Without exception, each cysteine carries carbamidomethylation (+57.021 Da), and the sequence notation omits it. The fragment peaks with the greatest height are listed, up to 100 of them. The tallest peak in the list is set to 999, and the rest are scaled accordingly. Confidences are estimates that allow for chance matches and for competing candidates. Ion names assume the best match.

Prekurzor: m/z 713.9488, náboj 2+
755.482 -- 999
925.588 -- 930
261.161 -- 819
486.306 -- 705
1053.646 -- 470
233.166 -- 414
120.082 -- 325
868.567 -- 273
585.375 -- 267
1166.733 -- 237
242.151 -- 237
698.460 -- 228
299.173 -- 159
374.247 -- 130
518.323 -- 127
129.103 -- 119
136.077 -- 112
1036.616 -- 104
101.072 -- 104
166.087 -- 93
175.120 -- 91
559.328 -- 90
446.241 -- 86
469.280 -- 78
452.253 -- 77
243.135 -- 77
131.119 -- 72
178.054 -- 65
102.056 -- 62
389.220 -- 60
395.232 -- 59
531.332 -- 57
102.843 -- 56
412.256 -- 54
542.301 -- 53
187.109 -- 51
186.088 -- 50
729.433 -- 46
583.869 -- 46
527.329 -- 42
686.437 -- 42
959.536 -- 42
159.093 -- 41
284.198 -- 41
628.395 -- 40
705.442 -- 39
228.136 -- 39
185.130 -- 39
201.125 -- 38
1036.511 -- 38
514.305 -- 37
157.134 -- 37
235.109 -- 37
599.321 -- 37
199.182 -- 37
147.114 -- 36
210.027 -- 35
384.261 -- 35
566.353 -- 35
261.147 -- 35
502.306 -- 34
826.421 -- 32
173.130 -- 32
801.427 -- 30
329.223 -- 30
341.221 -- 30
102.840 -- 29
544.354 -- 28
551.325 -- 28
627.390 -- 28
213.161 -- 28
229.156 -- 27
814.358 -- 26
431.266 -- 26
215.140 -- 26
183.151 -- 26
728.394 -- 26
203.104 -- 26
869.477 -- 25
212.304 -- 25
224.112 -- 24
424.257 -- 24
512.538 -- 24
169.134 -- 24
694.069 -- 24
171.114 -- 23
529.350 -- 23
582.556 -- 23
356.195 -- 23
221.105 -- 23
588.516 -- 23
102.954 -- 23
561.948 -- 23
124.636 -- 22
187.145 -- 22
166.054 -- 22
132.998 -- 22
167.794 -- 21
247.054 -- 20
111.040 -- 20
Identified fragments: y7 = 755.48 | y9 = 925.59 | b2 = 261.16 | y4 = 486.31 | y10 = 1053.65 | a2 = 233.17 | immonium F = 120.08 | y8 = 868.57 | y5 = 585.38 | y11 = 1166.73 | internal IQ = 242.15 | y6 = 698.46 | internal IQG = 299.17 | b3 = 374.25 | y10-H2O^2 = 518.32 | y10-NH3 = 1036.62 | immonium Q = 101.07 | y1 = 175.12 | b5 = 559.33 | internal FIQG = 446.24 | y4-NH3 = 469.28 | internal FIQ = 389.22 | a5 = 531.33 | internal IQGL = 412.26 | b5-NH3 = 542.30 | internal QG = 186.09 | b7 = 729.43 | y11^2 = 583.87 | y10^2 = 527.33 | internal LGL = 284.20 | internal GLG = 228.14 | b4 = 502.31 | y6-NH3^2 = 341.22 | internal LV = 213.16 | internal TL = 215.14 | internal GL = 171.11 | internal QGLG = 356.20 | internal TL-CO = 187.15
Proposed peptide: LFIQGLGLVPTLR
Est. probability: 0.99
Formula: C68H115N17O16 | Theoretical neutral mass: 1425.8708 Da | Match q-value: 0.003 | Neutral mass: 1425.883 Da | Cleavage: one end was not made by the enzyme

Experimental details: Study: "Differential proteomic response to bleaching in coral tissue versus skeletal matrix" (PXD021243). Experimental condition: organism: Montipora capitata; material: skeletal matrix; treatment: non-bleached. Digestion of the proteins employed trypsin. Fragmentation: HCD; instrument: Q Exactive.